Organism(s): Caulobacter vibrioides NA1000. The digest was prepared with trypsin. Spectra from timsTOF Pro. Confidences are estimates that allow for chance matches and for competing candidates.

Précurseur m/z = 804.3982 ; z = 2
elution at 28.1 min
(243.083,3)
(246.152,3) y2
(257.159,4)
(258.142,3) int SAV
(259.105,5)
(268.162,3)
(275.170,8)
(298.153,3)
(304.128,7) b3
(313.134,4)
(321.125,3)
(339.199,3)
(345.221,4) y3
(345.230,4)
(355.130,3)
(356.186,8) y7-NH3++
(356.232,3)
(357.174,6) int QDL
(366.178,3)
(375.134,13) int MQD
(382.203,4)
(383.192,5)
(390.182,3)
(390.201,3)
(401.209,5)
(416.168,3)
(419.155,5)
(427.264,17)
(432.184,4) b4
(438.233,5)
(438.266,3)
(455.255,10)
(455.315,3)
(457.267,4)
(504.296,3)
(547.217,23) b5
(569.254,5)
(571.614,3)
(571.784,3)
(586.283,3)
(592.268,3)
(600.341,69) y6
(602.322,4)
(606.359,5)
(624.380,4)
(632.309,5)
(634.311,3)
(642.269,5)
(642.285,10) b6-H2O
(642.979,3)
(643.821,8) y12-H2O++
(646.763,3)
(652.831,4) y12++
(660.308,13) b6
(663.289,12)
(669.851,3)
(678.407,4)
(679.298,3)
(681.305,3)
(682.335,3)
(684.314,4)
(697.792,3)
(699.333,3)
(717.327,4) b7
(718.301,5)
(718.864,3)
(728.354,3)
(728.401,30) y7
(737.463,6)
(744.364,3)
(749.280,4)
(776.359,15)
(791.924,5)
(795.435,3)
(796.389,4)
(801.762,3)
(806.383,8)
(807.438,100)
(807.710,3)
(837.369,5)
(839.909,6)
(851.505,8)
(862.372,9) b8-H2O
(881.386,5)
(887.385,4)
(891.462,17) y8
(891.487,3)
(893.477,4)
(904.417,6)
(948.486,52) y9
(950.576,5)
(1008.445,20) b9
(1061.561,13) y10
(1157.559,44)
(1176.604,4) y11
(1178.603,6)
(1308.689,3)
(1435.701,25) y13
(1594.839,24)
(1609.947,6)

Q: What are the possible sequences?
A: TAMQDLGYQPSAVAR, firm, 99%